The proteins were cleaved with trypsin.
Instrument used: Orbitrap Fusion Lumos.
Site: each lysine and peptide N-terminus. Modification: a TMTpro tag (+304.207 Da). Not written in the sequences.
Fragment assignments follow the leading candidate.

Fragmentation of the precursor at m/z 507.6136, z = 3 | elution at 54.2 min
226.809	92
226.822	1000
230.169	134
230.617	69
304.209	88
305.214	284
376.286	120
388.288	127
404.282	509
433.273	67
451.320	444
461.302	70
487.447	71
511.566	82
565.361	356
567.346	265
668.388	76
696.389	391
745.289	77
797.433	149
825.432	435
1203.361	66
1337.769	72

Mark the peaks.
451.32,y1
565.36,y2
404.28,b1
567.35,b2
696.39,b3
825.43,b4
376.29,a1
668.39,a3
797.43,a4
305.21,tag ion

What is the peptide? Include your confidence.
VYEEMNK
P(correct): 0.99

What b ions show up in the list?
b1, b2, b3 and b4.

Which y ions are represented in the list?
y1 and y2.